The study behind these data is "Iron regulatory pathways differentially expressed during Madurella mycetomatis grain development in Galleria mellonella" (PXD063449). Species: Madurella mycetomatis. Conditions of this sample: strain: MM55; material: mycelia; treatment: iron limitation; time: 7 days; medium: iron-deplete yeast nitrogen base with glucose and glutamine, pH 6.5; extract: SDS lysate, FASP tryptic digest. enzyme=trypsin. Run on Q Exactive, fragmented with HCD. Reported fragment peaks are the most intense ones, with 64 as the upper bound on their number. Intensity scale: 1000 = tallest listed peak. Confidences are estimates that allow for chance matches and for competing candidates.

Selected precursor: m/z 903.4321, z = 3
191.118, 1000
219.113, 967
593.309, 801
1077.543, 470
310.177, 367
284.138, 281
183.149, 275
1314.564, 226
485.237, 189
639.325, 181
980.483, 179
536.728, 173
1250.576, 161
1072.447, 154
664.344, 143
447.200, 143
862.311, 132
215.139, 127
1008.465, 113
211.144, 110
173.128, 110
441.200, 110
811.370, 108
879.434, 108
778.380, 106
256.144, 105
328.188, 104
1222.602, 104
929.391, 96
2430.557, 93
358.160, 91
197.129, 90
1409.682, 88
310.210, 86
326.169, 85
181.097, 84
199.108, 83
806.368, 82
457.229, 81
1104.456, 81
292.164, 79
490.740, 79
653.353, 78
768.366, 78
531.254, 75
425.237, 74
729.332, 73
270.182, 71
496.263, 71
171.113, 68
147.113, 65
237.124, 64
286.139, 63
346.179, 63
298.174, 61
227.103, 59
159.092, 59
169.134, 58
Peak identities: 147.113: y1 +K; 310.177: y2 +Y; 593.309: y4 +PW; 664.344: y5 +A; 778.380: y6 +N; 879.434: y7 +T; 980.483: y8 +T; 490.740: y8^2+; 1077.543: y9 +P; 219.113: b2 +AF; 292.164: y2-H2O; 191.118: a2; 169.134: int. VP-CO; 171.113: int. PT-CO; 181.097: int. PT-H2O; 183.149: int. PI-CO; 197.129: int. VP; 199.108: int. PT; 211.144: int. PI; 227.103: int. EP; 256.144: int. PW-CO; 284.138: int. PW; 298.174: int. PIS; 310.210: int. VPI; 447.200: int. PWY; 485.237: int. PTTNA; 639.325: int. PISGFH; 159.092: imm. W
Best candidate: AFVPISGFHGDNM(ox)LEPTTNAPWYK
Certainty: highly likely, 90%
Formula: C125H178N30O36S | Error: +0.1 ppm | Matched intensity: 68% | Backbone bonds with an ion: 9 of 23 | Organism: Madurella mycetomatis | Specificity: one end was not made by the enzyme | Order not fixed by the main ion series: A1-F2, V3-E15, P21-W22